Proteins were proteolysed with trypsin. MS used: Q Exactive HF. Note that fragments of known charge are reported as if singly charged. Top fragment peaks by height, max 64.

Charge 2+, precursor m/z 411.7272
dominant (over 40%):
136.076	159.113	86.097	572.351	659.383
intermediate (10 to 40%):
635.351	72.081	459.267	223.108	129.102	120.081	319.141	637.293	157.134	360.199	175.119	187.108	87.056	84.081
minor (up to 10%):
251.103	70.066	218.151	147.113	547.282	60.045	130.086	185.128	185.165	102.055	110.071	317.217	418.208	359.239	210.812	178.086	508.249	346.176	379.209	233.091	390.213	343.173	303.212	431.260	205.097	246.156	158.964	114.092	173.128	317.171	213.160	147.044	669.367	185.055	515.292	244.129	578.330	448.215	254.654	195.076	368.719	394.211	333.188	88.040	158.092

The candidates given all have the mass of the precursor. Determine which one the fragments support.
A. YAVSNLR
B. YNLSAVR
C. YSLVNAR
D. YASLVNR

Final answer: C, YSLVNAR. b and y ions that find a matching peak: 2 for A, 2 for B, 7 for C and 2 for D.

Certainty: 99%
Annotation:
136.076	imm(Y)
86.097	imm(L/I)
572.351	y5
659.383	y6
72.081	imm(V)
459.267	y4
223.108	a2
360.199	y3
175.119	y1
87.056	imm(N)
251.103	b2
60.045	imm(S)
185.165	internal-LV-CO
346.176	b3-H2O
233.091	b2-H2O
343.173	y3-NH3
246.156	y2
213.160	internal-LV
158.092	y1-NH3